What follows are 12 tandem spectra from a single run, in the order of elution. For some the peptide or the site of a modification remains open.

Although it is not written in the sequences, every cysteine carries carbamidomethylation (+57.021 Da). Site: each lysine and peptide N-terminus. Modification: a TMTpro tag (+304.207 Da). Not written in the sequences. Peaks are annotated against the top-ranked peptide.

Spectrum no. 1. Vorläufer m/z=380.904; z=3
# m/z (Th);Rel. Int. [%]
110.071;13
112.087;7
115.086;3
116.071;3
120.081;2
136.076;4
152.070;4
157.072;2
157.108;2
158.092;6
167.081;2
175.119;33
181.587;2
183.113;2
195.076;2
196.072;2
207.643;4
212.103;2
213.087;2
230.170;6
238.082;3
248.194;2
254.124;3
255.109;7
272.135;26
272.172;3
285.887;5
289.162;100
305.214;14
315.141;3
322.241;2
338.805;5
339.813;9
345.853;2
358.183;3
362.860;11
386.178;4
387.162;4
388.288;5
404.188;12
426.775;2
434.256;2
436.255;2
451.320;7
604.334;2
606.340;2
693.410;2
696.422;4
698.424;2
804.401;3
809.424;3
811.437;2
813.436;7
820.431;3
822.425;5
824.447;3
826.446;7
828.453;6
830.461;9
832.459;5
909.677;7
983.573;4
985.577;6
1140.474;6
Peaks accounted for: -
Sequence: not identified

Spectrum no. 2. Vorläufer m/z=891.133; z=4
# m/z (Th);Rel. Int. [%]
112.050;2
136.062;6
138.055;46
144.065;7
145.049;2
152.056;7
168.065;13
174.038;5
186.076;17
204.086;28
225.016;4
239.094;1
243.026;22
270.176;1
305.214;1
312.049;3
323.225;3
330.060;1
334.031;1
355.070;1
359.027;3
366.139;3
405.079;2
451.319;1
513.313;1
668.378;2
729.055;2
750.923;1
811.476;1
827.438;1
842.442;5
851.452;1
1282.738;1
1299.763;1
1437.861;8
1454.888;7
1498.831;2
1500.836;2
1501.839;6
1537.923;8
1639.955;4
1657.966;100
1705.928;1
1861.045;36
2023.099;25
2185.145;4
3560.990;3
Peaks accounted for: -
Sequence: none found

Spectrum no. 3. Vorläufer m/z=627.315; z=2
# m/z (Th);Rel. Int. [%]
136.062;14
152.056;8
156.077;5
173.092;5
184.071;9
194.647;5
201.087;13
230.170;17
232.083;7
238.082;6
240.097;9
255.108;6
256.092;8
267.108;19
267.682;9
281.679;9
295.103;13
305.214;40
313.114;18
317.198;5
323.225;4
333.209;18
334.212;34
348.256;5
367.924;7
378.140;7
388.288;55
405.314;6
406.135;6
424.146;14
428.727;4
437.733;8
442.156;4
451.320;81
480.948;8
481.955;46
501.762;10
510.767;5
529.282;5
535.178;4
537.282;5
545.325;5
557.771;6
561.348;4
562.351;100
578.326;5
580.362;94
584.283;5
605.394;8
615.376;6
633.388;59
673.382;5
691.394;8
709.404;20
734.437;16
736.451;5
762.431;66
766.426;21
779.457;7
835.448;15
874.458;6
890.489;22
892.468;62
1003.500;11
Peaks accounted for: -
Sequence: no confident match

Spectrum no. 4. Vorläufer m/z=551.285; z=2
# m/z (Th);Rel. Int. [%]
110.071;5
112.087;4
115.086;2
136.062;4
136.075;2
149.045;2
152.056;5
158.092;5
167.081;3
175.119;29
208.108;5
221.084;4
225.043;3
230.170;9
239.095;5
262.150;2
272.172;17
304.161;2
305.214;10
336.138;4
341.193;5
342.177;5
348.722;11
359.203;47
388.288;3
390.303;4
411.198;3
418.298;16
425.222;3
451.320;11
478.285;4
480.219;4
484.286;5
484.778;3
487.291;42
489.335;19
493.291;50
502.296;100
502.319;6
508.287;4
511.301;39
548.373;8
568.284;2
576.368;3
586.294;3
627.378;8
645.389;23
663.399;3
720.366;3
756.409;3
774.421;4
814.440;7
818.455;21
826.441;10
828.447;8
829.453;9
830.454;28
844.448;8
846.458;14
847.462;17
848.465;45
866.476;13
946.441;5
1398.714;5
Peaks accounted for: 175.12 -> y1 | 262.15 -> y2 | 359.20 -> y3 | 418.30 -> b1 | 489.34 -> b2 | 576.37 -> b3 | 158.09 -> y1-NH3 | 341.19 -> y3-H2O | 342.18 -> y3-NH3 | 586.29 -> y6-H3PO4 | 645.39 -> b4-H3PO4 | 390.30 -> a1 | 548.37 -> a3 | 502.30 -> prec-H3PO4 2+ | 112.09 -> imm(R-NH3) | 305.21 -> whole tag
Sequence: LASS[+79.9663]PSR [fair, 80%]; something unlisted [speculative, 20%]

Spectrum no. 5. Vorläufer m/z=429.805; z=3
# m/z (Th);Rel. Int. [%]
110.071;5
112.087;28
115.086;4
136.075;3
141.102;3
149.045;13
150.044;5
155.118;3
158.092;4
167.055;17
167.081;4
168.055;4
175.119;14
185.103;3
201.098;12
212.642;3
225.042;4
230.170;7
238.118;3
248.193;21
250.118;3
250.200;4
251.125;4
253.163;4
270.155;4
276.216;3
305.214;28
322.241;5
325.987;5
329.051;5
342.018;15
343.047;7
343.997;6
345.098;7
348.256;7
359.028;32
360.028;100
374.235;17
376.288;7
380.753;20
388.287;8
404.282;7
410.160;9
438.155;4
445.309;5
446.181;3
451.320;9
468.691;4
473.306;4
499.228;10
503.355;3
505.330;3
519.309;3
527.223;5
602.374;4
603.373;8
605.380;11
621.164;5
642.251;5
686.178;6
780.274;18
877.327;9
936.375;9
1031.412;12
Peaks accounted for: -
Sequence: no confident match

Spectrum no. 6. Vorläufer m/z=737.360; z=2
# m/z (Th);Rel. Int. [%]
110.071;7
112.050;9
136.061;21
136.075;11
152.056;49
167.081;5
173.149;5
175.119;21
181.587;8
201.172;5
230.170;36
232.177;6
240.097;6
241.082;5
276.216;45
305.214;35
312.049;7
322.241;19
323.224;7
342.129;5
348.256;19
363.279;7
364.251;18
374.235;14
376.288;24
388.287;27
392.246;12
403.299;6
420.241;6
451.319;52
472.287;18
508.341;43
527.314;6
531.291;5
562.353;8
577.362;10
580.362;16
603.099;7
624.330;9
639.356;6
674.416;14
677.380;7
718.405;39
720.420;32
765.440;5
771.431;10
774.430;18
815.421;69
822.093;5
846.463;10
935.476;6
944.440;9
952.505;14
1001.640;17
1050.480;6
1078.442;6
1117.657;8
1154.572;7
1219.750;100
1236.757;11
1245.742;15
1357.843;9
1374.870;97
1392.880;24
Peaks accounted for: -
Sequence: no reliable match

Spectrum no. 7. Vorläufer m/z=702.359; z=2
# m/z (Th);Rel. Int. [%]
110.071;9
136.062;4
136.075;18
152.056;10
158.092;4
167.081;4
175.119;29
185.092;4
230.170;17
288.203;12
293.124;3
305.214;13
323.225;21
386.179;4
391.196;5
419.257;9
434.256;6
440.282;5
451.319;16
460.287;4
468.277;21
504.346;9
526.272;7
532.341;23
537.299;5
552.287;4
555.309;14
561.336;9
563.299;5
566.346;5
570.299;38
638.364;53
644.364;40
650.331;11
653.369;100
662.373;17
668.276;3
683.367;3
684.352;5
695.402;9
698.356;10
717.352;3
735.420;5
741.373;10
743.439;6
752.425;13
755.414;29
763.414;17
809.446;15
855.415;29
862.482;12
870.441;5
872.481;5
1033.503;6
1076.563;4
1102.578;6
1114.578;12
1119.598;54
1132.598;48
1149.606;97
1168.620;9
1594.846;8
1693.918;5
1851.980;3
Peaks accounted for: 175.12 -> y1 | 288.20 -> y2 | 434.26 -> b1 | 563.30 -> b2 | 650.33 -> b3 | 763.41 -> b4 | 862.48 -> b5 | 158.09 -> y1-NH3 | 743.44 -> y7-H3PO4 | 872.48 -> y8-H3PO4 | 735.42 -> a4 | 653.37 -> prec-H3PO4 2+ | 305.21 -> whole tag
Sequence: EESIVSS[+79.9663]LR [tentative, 50%]; EESIVS[+79.9663]SLR [tentative, 40%]
Positional isomers that this scan does not fully resolve.

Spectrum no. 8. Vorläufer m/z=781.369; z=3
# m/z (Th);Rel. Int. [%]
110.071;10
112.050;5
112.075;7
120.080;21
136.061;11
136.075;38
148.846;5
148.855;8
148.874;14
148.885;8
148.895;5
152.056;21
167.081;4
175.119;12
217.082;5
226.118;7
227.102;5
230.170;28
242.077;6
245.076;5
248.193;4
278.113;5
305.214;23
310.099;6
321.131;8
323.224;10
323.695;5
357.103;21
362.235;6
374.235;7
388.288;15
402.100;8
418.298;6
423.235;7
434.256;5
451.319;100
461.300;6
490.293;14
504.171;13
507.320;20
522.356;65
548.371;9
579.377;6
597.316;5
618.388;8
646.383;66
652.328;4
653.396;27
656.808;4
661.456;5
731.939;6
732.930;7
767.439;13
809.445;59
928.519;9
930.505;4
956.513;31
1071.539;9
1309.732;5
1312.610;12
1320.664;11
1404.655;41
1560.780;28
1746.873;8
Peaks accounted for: -
Sequence: no confident match

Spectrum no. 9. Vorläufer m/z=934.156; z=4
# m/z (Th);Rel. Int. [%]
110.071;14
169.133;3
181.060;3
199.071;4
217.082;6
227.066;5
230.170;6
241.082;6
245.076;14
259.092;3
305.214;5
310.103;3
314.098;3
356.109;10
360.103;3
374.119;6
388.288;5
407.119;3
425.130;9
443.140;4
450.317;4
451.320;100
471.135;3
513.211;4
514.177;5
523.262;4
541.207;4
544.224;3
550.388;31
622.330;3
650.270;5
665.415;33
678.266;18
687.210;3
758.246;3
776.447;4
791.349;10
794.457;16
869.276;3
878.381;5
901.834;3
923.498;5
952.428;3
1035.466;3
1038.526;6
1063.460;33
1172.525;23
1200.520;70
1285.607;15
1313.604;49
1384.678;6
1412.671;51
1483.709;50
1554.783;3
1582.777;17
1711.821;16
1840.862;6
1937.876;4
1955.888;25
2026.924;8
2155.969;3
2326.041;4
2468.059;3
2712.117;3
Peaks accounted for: -
Sequence: no reliable match

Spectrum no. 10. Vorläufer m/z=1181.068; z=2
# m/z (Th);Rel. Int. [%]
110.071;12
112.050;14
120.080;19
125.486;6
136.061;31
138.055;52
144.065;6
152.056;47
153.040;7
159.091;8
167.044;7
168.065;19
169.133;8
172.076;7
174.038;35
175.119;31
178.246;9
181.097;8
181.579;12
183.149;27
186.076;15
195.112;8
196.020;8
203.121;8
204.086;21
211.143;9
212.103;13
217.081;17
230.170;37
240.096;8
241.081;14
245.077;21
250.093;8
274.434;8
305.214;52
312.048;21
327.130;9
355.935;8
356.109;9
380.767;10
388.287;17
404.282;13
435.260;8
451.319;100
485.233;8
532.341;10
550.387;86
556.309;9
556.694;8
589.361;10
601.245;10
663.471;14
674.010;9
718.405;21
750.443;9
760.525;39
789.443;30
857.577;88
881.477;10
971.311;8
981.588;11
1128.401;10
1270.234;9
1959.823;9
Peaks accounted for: -
Sequence: no peptide assigned

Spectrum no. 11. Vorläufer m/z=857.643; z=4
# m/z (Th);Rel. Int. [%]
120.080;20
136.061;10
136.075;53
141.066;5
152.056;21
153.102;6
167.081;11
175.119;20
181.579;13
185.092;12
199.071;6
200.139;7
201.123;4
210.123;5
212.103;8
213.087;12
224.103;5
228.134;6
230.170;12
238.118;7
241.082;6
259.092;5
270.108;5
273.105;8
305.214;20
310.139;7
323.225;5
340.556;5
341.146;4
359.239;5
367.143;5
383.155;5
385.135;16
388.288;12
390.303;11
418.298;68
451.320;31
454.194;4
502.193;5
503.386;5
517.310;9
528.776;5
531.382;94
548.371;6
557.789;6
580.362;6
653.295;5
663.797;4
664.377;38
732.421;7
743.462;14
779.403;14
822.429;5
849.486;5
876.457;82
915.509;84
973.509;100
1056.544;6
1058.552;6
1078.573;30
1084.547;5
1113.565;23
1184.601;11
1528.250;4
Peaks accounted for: -
Sequence: unknown

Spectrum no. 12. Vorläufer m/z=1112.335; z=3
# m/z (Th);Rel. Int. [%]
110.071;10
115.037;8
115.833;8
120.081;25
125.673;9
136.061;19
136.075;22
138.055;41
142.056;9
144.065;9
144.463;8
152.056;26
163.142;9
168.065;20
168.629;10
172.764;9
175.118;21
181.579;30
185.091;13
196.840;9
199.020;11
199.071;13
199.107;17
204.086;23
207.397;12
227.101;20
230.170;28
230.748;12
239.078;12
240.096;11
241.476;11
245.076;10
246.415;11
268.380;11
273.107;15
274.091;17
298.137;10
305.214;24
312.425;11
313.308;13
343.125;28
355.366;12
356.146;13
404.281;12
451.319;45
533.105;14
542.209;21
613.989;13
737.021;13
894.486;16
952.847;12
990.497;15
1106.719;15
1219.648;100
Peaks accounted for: -
Sequence: no confident match

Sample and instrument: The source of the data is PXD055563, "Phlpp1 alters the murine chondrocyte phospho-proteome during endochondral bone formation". The sample was taken from Mus musculus. Sample details: material: chondrocytes; extract: phosphopeptide enriched (Fe-NTA); fraction: 07. The enzyme used for digestion was trypsin. Tandem mass spectra were obtained on Orbitrap Fusion Lumos.